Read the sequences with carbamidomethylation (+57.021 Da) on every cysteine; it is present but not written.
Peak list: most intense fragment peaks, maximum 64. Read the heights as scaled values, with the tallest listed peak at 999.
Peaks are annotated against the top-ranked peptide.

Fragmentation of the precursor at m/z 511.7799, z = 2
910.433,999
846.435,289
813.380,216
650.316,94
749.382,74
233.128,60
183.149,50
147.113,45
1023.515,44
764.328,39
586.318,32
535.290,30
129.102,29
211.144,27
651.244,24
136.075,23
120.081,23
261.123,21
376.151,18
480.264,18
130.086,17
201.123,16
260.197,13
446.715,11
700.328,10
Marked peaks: 120.081 = imm. F, 129.102 = y1-H2O+, 130.086 = y1-NH3+, 147.113 = y1+, 260.197 = y2+
Assignment: FSQAVETLK (90%)
PTMs: none | Chemical formula: C46H75N11O15 | Calculated mass: 1021.5444 Da | Intensity explained: 6% | Cleavages seen: 2 of 8 | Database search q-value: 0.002 | Source protein: Structural maintenance of chromosomes protein (LOC104217828, A0A1U7VNC6) | Residues: 505-513 | Measured neutral mass: 1021.545 Da

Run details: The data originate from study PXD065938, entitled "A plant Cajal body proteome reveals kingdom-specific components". Material from Nicotiana benthamiana was analysed. Recorded for this sample: material: leaf nuclear fractions and isolated Cajal bodies; extract: fluorescence-activated sorted nuclei and particles, crosslink reversed; method: label-free, Orbitrap Exploris 480, top20 HCD; pooled peak list. Digestion enzyme: trypsin. Processing: isotope clusters collapsed and converted to charge 1; other peaks left as measured.